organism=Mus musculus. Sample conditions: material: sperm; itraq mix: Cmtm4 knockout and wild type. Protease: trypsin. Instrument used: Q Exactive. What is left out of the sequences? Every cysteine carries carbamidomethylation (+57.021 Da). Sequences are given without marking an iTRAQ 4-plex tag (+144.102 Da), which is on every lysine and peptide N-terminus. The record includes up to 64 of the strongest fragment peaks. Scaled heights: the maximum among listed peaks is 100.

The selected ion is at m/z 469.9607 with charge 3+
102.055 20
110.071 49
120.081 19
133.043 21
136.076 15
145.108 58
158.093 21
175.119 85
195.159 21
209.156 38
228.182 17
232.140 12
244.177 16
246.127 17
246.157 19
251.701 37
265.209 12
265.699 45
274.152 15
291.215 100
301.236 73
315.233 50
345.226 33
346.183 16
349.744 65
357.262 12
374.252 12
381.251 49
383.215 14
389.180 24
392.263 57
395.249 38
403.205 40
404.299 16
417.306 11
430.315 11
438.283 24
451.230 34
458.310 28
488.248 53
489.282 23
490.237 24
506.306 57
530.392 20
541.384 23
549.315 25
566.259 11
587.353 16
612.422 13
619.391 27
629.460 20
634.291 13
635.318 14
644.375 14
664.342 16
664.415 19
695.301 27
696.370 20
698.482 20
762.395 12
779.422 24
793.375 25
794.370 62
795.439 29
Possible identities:
* KLVCLNTK, probability 99%
Chemical formula: C54[13C]9H114N15[15N]3O15S; Error: -3.0 ppm; Backbone bonds with an ion: 7 of 7; Protein: Prostaglandin G/H synthase 1 (Ptgs1, P22437); Precursor neutral mass: 1406.860 Da; Order not shown by the fragments: none
Annotated peaks: 133.043 [immonium C(cam)], 145.108 [whole tag], 209.156 [b1 2+], 265.699 [b2 2+], 291.215 [y1], 315.233 [b3 2+], 374.252 [y2-H2O], 392.263 [y2], 395.249 [b4 2+], 417.306 [b1], 489.282 [y3-NH3], 506.306 [y3], 530.392 [b2], 619.391 [y4], 629.460 [b3], 762.395 [y5-NH3], 779.422 [y5]